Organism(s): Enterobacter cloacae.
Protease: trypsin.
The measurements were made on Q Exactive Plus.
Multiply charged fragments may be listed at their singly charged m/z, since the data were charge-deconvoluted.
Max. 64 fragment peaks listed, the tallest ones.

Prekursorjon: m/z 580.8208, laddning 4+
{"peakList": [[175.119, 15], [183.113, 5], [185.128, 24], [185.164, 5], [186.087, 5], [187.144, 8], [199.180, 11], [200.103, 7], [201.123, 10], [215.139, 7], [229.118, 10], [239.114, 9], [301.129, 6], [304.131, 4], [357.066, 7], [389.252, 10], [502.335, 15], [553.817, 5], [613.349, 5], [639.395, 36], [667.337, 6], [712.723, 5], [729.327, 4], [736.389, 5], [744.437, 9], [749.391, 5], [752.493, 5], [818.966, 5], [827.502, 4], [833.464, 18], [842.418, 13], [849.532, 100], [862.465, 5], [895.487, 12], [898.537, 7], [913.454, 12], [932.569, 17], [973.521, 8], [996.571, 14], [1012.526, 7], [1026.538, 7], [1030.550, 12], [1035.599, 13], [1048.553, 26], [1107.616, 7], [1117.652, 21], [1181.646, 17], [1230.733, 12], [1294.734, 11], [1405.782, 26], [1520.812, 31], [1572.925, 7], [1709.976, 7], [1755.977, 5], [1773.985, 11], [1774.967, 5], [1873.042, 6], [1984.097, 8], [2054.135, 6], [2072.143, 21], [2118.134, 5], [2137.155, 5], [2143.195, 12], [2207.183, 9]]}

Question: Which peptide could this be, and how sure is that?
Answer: LAAQYHTQLLGQM(+15.99)PLHITLR
Conf.: 99%

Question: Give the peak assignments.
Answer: 849.532 (y7) | 639.395 (y5) | 185.128 (b2) | 2072.143 (y18-CH4SO) | 1117.652 (y10-CH4SO) | 932.569 (y8-CH4SO) | 1181.646 (y10) | 502.335 (y4) | 175.119 (y1) | 996.571 (y8) | 2143.195 (y19-CH4SO) | 913.454 (b8) | 1230.733 (y11-CH4SO) | 1294.734 (y11) | 1773.985 (y15) | 389.252 (y3) | 239.114 (internal HT) | 2207.183 (y19) | 187.144 (internal IT-CO) | 1026.538 (b9) | 1572.925 (y14-CH4SO) | 200.103 (internal AQ) | 1709.976 (y15-CH4SO) | 215.139 (internal IT) | 301.129 (internal YH) | 1873.042 (y16-CH4SO) | 186.087 (internal GQ) | 2118.134 (y18-H2O) | 1755.977 (y15-H2O) | 818.966 (y14++) | 553.817 (y9-H2O++) | 712.723 (y18+++)

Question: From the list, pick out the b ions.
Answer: b2, b8 and b9.